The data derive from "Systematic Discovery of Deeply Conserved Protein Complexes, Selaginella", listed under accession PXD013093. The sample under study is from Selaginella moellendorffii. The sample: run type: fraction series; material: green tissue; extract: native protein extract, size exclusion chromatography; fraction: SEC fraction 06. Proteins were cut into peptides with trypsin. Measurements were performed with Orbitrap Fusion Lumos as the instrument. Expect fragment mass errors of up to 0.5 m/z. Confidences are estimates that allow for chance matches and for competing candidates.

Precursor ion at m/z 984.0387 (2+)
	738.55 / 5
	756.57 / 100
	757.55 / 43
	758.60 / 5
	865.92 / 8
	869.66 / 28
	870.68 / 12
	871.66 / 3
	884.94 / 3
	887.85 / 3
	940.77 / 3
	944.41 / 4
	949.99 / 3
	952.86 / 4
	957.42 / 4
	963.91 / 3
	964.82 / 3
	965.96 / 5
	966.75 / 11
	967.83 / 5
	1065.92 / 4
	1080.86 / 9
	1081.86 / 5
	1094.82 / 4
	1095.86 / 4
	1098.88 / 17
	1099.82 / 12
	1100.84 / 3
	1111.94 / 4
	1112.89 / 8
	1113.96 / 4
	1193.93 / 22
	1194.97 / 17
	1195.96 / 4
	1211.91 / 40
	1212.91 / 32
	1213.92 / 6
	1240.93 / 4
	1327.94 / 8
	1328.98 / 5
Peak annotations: 756.57: y7, 869.66: y8 +L, 1111.94: y10 +EL, 1240.93: y11 +E, 1327.94: y12 +S, 1098.88: b10, 1211.91: b11 +L, 738.55: y7-18, 964.82: y9-18, 1094.82: y10-17, 1080.86: b10-18, 1193.93: b11-18, 757.55: y7 13C, 870.68: y8 13C, 1099.82: b10 13C, 1194.97: b11-18 13C, 1212.91: b11 13C, 1328.98: y12 13C
Best hit: VTVQLVSEELLPGTQEPK, probability 90%
PTMs: none | Chemical formula: C87H147N21O30 | Intensity explained: 79% | Residues whose order the peaks leave open: V1-V6, E9-L10, P12-K18